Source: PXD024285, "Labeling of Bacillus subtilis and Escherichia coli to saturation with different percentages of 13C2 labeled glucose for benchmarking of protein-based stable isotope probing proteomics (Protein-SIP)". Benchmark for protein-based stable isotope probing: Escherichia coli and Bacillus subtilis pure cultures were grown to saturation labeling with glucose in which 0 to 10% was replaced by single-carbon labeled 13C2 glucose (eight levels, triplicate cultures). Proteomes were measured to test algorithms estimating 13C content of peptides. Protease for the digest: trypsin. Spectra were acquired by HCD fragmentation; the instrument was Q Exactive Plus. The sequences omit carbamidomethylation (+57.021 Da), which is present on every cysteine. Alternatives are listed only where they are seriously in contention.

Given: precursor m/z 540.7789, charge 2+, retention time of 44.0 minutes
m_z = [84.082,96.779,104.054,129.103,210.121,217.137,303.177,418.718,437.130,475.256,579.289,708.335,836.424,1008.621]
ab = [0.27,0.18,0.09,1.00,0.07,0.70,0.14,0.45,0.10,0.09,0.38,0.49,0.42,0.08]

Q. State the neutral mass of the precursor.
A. 1079.543 Da, calculated as (m/z − 1.00728) × 2.

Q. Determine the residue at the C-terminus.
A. Arginine (R)

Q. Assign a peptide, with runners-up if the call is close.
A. {"MLKEFEQR": "confident"}

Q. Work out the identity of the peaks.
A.
84.082	imm. K-NH3
104.054	imm. M
217.137	a2
303.177	y2
418.718	y6++
475.256	y7++
579.289	y4
708.335	y5
836.424	y6